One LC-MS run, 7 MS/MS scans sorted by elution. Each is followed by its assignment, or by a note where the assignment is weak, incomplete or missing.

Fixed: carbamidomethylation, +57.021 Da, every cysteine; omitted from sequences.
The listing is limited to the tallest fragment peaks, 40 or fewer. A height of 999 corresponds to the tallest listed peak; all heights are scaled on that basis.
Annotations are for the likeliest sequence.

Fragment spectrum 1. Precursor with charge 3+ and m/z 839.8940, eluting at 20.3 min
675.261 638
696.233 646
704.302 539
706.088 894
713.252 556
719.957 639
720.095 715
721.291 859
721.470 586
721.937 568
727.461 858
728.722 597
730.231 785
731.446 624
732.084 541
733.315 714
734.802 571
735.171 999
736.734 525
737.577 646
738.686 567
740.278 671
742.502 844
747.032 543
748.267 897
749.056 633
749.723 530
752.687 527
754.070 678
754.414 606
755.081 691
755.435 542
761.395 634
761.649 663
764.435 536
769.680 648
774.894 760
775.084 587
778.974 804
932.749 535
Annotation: no ion series assigned
Candidate peptides: unassigned
Neutral mass: 2516.660 Da

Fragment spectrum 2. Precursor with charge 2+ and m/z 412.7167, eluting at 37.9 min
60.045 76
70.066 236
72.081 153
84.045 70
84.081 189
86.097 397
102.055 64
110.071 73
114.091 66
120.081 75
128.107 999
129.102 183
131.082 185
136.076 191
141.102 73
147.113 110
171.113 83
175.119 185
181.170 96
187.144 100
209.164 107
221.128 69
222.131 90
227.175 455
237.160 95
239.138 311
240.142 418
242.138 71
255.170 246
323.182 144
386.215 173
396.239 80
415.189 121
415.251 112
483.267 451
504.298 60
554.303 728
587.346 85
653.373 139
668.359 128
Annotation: no ion series assigned
Candidate peptides: no confident match
Neutral mass: 823.419 Da

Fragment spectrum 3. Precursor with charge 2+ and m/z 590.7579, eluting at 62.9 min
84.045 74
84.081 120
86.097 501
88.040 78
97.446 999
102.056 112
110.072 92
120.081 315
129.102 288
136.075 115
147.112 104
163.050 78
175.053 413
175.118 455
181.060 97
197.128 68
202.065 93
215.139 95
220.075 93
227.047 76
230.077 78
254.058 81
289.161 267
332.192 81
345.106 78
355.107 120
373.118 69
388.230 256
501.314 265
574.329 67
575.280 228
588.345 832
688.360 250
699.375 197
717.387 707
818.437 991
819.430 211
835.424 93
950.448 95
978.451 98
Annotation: no ion series assigned
Candidate peptides: not identified
Neutral mass: 1179.501 Da

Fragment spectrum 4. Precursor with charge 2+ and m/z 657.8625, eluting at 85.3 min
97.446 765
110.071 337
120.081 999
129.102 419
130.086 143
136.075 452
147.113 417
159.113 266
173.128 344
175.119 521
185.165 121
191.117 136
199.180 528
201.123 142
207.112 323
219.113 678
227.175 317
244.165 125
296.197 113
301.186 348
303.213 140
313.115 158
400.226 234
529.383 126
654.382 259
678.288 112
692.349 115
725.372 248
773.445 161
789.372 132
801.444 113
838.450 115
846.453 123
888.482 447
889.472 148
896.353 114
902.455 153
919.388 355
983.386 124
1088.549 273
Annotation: 175.119 y(1) | 400.226 y(3) | 789.372 y(6) | 902.455 y(7) | 1088.549 y(9) | 227.175 b(2) | 725.372 y(6)-CH4SO | 838.450 y(7)-CH4SO | 296.197 b(3)-H2O | 199.180 a(2)
Candidate peptides:
#1 LLSVLNQM(+15.99)PQR (likely)
Neutral mass: 1313.710 Da

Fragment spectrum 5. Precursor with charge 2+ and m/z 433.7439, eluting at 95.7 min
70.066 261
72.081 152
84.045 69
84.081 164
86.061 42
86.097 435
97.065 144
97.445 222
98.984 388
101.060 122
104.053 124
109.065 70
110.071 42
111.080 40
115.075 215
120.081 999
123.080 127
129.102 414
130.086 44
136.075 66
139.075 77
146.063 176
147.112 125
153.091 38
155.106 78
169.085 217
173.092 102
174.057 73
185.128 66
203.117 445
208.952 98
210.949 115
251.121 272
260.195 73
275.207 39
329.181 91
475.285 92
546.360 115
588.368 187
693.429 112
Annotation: 147.112 y(1) | 260.195 y(2) | 475.285 y(4) | 588.368 y(5) | 129.102 y(1)-H2O | 130.086 y(1)-NH3 | 251.121 a(2) | 329.181 int. LTN | 84.081 immonium K-NH3 | 86.097 immonium L/I | 104.053 immonium M | 120.081 immonium F
Candidate peptides:
#1 FMLTNLK (likely)
Neutral mass: 865.473 Da

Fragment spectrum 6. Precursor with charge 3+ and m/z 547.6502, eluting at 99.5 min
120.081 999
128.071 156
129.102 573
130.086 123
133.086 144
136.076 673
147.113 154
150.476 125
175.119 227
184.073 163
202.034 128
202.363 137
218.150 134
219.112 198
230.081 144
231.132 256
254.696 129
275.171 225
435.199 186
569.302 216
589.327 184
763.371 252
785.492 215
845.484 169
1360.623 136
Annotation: no ion series assigned
Candidate peptides: no reliable match
Neutral mass: 1639.929 Da

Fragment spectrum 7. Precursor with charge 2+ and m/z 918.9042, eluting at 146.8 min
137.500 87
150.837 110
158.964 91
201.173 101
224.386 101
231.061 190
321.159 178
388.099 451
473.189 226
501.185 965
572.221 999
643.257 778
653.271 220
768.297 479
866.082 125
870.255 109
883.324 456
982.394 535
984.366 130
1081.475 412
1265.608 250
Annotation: no ion series assigned
Candidate peptides: no reliable match
Neutral mass: 1835.794 Da

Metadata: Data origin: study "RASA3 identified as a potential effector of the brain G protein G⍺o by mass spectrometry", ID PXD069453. The sample was taken from Mus musculus. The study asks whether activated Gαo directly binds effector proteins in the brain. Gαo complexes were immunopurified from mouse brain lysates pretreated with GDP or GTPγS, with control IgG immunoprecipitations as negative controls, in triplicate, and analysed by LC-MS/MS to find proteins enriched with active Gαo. Conditions of this sample: material: whole brain lysate immunoprecipitate; treatment: control IgG IP; extract: gel plug in-gel tryptic digest. The sample was digested using trypsin. MS instrument: Q Exactive Plus | fragmentation: HCD.